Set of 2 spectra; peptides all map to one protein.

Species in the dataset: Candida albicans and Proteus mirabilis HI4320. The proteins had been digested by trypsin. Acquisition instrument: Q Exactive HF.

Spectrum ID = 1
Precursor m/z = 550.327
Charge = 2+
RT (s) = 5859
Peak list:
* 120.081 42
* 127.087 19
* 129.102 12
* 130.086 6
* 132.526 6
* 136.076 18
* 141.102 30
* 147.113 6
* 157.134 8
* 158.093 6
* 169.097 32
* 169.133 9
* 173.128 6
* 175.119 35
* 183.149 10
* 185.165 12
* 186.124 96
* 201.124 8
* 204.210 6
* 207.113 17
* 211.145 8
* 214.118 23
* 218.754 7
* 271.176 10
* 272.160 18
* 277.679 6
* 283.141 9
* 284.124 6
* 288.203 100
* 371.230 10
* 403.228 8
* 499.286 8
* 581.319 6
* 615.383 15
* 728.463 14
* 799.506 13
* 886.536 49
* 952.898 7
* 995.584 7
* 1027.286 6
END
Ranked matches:
1) NVSALVIDLR | 99%
Fragment ions: 158.093 is y(1)-NH3, 175.119 is y(1), 186.124 is a(2), 214.118 is b(2), 271.176 is y(2)-NH3, 272.160 is internal SAL, 283.141 is b(3)-H2O, 284.124 is b(3)-NH3, 288.203 is y(2), 371.230 is internal VSAL, 403.228 is y(3), 499.286 is y(4)-NH3, 615.383 is y(5), 728.463 is y(6), 799.506 is y(7), 886.536 is y(8)

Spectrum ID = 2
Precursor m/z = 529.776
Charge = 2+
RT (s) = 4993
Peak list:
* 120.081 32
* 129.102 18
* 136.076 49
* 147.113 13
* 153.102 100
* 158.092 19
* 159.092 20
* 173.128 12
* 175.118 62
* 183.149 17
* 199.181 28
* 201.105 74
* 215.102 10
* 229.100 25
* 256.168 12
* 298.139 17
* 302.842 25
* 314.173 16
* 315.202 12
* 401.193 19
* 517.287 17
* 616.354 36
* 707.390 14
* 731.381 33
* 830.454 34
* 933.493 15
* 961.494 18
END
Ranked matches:
1) PMVDVVGWR | 99%
Fragment ions: 158.092 is y(1)-NH3, 159.092 is immonium W, 175.118 is y(1), 201.105 is a(2), 215.102 is internal VD, 229.100 is b(2), 314.173 is internal VDV, 401.193 is y(3)-NH3, 517.287 is y(4), 616.354 is y(5), 731.381 is y(6), 830.454 is y(7), 961.494 is y(8)

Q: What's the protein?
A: Tail-specific protease (C-terminal-processing peptidase) (prc, B4ETI8, Proteus mirabilis).

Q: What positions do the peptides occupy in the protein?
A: PMVDVVGWR (296-304), NVSALVIDLR (389-398).

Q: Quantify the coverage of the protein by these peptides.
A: The covered part amounts to 19 of 686 residues (3%).